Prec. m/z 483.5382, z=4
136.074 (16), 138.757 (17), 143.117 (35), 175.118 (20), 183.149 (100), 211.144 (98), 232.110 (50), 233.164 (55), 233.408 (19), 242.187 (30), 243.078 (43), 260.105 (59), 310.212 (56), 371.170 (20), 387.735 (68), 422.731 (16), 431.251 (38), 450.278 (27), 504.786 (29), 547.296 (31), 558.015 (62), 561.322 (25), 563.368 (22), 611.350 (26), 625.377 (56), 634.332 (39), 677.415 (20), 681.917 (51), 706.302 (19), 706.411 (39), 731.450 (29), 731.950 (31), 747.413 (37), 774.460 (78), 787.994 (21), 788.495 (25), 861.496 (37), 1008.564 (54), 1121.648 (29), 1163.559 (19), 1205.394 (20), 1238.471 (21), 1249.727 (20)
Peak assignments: 175.118 [y1], 183.149 [internal PL-CO], 211.144 [internal PL], 232.110 [a2], 242.187 [internal IK], 260.105 [b2], 310.212 [internal PLV], 371.170 [internal C(+57.02)PL], 387.735 [y6 2+], 422.731 [y7-NH3 2+], 431.251 [y7 2+], 450.278 [y3], 504.786 [y8 2+], 558.015 [y14 3+], 561.322 [y9 2+], 563.368 [y4], 611.350 [y15 3+], 625.377 [y10 2+], 677.415 [y5], 681.917 [y11 2+], 731.450 [y12 2+], 731.950 [y12 2+ M+1], 774.460 [y6], 787.994 [y13 2+], 788.495 [y13 2+ M+1], 861.496 [y7], 1008.564 [y8], 1121.648 [y9], 1249.727 [y10]
Call: VC(+57.02)PLVIKLFSPNIKFR - confident, 99%
PTMs: carbamidomethylation on C2
Chemical formula: C92H151N23O20S
Theoretical neutral mass: 1930.1226 Da
Intensity explained: 74%
Protein: Protein MON2 homolog (MON2, Q7Z3U7)
Location: 275-290
Taxon: Homo sapiens

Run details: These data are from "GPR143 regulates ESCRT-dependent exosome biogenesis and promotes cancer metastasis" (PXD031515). The sample is from Homo sapiens. The instrument used was Q Exactive.